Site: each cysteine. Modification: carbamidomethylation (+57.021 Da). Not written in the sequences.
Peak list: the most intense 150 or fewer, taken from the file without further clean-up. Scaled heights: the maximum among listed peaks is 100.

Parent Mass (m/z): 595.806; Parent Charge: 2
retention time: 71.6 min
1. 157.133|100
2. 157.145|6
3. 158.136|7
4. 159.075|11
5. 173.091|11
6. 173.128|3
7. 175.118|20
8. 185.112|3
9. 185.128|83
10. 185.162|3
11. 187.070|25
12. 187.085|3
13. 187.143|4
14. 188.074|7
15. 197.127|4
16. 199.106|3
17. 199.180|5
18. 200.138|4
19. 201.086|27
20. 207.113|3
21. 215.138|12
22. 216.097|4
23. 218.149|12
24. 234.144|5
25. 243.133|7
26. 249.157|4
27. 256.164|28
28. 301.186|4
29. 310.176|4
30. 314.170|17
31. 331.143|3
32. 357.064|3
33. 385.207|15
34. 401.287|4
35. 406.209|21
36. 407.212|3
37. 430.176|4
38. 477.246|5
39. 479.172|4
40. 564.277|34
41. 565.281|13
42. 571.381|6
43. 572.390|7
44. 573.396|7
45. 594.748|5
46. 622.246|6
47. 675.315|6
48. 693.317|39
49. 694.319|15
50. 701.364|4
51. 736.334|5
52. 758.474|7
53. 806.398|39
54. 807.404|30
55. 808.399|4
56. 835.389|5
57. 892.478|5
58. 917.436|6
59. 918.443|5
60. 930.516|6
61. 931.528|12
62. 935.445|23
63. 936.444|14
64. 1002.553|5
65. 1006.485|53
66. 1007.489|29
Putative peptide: ALAELEGTGMAK
Confidence: near certain
Alternative assignments: n/a
Molecular formula: C50H87N13O18S; Monoisotopic mass: 1189.6013 Da; Backbone bonds with an ion: 7 of 11; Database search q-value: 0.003; Observed mass: 1189.597 Da
Interpreted peaks: y2+ at 218.15 | y4+ at 406.21 | y6+ at 564.28 | y7+ at 693.32 | y8+ at 806.40 | y9+ at 935.45 | y10+ at 1006.49 | b2+ at 185.13 | b3+ at 256.16 | b4+ at 385.21 | y2-H2O+ at 200.14 | y7-H2O+ at 675.32 | y9-H2O+ at 917.44 | a2+ at 157.13 | int GT at 159.08 | int AE-CO at 173.09 | int EG at 187.07 | int AE at 201.09 | int EL-CO at 215.14 | int GTG at 216.10 | int EL at 243.13 | int LAE at 314.17 | a2+ 13C at 158.14 | int EG 13C at 188.07 | y4+ 13C at 407.21 | y6+ 13C at 565.28 | y7+ 13C at 694.32 | y8+ 13C at 807.40 | y9-H2O+ 13C at 918.44 | y9+ 13C at 936.44 | y10+ 13C at 1007.49

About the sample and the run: The sample was digested using trypsin. MS used: Q Exactive.